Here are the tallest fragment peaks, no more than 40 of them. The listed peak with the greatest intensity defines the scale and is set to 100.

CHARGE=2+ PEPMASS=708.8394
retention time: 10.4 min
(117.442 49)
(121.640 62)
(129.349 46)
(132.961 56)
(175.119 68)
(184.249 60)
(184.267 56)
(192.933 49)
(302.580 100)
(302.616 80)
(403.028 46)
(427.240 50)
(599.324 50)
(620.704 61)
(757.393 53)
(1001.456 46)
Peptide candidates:
1) ALGSSDESAHSSIR (90%)
Mods: none
Error: +0.1 ppm
Matched intensity: 23%
Backbone bonds with an ion: 4 of 13
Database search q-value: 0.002
Protein: cysteine desulfurase (ASPBRDRAFT_280138, A0A1L9UCV0)
Fragment assignments: y1 175.119; y5 599.324; y7 757.393; y9 1001.456

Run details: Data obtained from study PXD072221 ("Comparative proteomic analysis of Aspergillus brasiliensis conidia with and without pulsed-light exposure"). The specimen is from Aspergillus brasiliensis CBS 101740. Conditions of this sample: strain: CBS 101740; material: conidia; treatment: untreated control; dose: 0 J/cm2. Protease for the digest: trypsin. For these measurements the instrument was Q Exactive HF.